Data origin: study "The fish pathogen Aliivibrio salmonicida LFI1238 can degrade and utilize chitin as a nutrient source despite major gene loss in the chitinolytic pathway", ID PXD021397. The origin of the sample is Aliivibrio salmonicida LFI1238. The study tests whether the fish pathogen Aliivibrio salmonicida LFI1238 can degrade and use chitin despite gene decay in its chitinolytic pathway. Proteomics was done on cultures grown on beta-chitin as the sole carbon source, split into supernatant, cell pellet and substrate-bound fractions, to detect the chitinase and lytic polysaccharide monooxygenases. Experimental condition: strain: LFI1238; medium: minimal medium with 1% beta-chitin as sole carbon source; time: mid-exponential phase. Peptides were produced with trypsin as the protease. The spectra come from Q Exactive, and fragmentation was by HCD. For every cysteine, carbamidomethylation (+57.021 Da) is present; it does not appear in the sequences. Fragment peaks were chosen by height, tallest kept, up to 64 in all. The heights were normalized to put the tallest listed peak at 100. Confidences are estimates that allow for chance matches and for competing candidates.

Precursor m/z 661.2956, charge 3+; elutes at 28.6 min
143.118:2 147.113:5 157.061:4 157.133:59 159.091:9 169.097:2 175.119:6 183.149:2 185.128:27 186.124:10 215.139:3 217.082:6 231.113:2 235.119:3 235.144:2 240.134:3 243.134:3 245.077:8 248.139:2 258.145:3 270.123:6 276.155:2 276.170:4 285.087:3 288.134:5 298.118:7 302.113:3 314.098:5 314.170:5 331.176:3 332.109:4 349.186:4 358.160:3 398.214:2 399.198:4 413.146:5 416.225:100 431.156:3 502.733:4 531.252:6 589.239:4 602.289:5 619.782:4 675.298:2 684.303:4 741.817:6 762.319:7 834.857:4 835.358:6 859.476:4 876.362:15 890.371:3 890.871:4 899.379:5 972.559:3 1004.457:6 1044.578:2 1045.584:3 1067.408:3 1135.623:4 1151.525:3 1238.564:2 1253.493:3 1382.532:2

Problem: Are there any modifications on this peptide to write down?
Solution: Negative.

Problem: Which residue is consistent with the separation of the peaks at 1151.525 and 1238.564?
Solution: The gap equals 87.039 and corresponds to serine (S), which has a residue mass of 87.032.

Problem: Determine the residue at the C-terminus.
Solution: The residue is arginine (R).

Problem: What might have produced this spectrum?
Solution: AIEWDESFKNCADPSGR
Match confidence: 0.99

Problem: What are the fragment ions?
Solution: y1 175.12 | y4 416.23 | y5 531.25 | y6 602.29 | y7 762.32 | y8 876.36 | y9 1004.46 | y9++ 502.73 | y10 1151.53 | y11 1238.56 | y11++ 619.78 | y12++ 684.30 | y13++ 741.82 | y14++ 834.86 | y15++ 899.38 | b2 185.13 | b3 314.17 | y4-H2O 398.21 | y4-NH3 399.20 | y12-H2O++ 675.30 | y15-H2O++ 890.37 | y15-NH3++ 890.87 | a2 157.13 | internal-IE-CO 215.14 | internal-ES 217.08 | internal-IE 243.13 | internal-DE 245.08 | internal-FK 276.17 | internal-WD 302.11 | internal-DES-H2O 314.10 | internal-DES 332.11 | internal-EWD-H2O 413.15 | internal-EWD 431.16 | immonium W 159.09 | y14++ 13C 835.36

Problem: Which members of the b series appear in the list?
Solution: b2 and b3.

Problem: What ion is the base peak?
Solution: m/z 416.225 is assigned as y4, that is, the last 4 residues (PSGR), charge 1+.